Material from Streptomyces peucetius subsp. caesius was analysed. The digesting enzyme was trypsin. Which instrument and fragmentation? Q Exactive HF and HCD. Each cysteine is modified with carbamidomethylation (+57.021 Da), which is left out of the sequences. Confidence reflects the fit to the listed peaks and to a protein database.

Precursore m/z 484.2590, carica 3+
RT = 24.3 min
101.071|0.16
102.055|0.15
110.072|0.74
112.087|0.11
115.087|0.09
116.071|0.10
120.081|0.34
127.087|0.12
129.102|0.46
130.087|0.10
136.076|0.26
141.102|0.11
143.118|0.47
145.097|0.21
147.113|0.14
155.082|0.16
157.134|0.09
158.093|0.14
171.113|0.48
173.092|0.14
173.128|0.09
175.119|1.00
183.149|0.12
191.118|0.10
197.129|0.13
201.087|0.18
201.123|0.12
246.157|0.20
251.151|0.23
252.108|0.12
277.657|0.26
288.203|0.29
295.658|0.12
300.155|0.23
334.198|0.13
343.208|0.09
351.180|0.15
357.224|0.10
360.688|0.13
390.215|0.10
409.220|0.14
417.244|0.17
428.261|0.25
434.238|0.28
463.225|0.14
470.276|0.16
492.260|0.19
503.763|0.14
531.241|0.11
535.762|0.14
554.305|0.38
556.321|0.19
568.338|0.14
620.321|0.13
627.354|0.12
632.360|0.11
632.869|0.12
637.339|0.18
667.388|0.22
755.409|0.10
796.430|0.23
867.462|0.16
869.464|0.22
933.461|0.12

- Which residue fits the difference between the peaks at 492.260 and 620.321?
  Gap: 128.061 | Match: glutamine (Q) | Residue mass: 128.059

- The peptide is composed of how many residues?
  13 residues.

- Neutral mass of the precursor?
  It comes to 1449.755 Da, via (m/z − 1.00728) × 3.

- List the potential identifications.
  IGPIHNQAQAVM(+15.99)R
Match confidence: very strong

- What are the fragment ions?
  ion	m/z
imm Q	101.07
imm H	110.07
imm R-NH3	112.09
a2	143.12
y1-NH3	158.09
b2	171.11
y1	175.12
y3-CH4SO	357.22
y4-CH4SO	428.26
y4	492.26
y9-CH4SO++	503.76
y9++	535.76
y5-CH4SO	556.32
y5	620.32
y6-CH4SO	627.35
b6	632.36
y8-CH4SO	869.46
y8	933.46
Probable second peptide in the scan: VAELHEIR/2 at m/z 483.77, with y2 288.20, b3 300.16, y3 417.24, y4 554.31, y5 667.39, y6 796.43